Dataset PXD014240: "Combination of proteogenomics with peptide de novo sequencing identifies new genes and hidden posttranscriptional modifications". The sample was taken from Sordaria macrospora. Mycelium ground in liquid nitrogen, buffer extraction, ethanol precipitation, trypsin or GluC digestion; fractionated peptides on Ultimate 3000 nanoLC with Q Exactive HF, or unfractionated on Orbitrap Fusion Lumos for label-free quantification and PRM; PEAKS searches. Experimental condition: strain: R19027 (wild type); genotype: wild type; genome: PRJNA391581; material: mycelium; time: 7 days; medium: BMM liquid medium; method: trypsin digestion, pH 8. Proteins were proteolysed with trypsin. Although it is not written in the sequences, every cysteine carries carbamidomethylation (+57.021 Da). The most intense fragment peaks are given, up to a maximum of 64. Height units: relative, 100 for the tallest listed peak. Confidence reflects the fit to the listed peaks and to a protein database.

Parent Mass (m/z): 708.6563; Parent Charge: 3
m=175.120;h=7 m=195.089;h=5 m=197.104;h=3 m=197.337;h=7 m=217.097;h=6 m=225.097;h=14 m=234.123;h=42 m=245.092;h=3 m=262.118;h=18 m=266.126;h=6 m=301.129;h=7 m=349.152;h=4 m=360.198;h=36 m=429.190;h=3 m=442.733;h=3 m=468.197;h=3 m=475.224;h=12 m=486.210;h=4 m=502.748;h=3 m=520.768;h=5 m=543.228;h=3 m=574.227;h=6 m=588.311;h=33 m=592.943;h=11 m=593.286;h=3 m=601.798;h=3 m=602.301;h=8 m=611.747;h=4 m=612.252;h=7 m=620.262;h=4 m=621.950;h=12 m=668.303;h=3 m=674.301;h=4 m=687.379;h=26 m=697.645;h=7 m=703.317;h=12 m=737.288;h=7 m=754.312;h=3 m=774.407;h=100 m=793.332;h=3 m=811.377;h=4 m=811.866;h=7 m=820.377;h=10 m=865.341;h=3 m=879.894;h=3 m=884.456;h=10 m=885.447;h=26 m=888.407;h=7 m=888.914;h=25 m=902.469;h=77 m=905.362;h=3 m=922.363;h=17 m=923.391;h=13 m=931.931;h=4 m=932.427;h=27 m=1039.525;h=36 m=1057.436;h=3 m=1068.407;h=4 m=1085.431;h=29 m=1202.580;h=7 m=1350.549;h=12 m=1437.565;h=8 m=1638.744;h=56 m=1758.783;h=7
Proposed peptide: NFSHGSYEYHQSVIDNAR
How sure: confident, 99%
PTMs: none | Mass error: +0.7 ppm | Explained intensity: 78% | Backbone bonds with an ion: 14 of 17 | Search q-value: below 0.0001 | Protein: Pyruvate kinase (SMACR_04927, A0A8S8ZME6) | Position in protein: 64-81 | Organism: Sordaria macrospora | Precursor neutral mass: 2122.947 Da | Order taken from the database: N1-F2, S6-Y7, N16-A17
Assignments:
y1: 175.120
int(HG): 195.089
int(SH-CO): 197.104
int(SH): 225.097
a2: 234.123
b2-NH3: 245.092
b2: 262.118
int(HQ): 266.126
int(YH): 301.129
b3: 349.152
y3: 360.198
int(YHQ): 429.190
y8-H2O^2: 442.733
b4-H2O: 468.197
y4: 475.224
b4: 486.210
b5: 543.228
y5: 588.311
y10-NH3^2: 593.286
y10^2: 601.798
b10^2: 611.747
b6-H2O: 612.252
y6: 687.379
y7: 774.407
b7: 793.332
y14-NH3^2: 811.377
y15-NH3^2: 879.894
y8-H2O: 884.456
y8-NH3: 885.447
y15^2: 888.407
y8: 902.469
b8: 922.363
y16^2: 931.931
y9: 1039.525
a9: 1057.436
b9-NH3: 1068.407
b9: 1085.431
y10: 1202.580
b11: 1350.549
b12: 1437.565
y14: 1638.744
y15-NH3: 1758.783